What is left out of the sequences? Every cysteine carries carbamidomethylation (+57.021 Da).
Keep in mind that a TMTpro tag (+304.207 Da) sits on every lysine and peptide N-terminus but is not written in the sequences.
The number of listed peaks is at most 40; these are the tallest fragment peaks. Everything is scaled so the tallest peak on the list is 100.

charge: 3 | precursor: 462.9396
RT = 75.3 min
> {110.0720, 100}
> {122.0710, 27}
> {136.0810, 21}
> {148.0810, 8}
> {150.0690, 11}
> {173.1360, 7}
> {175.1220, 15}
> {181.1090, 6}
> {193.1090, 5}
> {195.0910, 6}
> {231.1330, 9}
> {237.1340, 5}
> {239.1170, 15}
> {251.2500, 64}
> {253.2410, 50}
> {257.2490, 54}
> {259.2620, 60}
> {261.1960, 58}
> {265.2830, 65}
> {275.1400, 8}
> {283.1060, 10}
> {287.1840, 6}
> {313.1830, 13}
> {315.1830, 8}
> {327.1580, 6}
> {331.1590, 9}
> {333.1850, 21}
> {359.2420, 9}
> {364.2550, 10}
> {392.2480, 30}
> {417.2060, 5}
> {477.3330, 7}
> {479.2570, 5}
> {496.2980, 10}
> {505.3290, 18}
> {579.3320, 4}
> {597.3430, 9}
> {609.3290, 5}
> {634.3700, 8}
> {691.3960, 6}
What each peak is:
175.1220: y1
359.2420: y3
496.2980: y4
597.3430: y5
392.2480: b1
505.3290: b2
634.3700: b3
691.3960: b4
579.3320: y5-H2O
364.2550: a1
477.3330: a2
110.0720: immonium H
Best candidate: SIEGVTHALR [confident, 99%]
Mods: only the fixed ones | Theoretical neutral mass: 1385.7952 Da | Precursor mass error: +1.3 ppm | Intensity explained: 29% | Backbone bonds with an ion: 8 of 9 | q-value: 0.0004 | Residues whose order the peaks leave open: A8-L9

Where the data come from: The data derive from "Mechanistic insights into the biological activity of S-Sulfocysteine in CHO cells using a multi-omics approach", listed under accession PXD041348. organism=Cricetulus griseus. The sample: run type: fraction series; strain: CHO-K1 GS; material: cells; extract: tryptic peptides, high pH reversed-phase fraction; fraction: fraction 3. enzyme=trypsin. The experiment used timsTOF Pro as its mass spectrometer.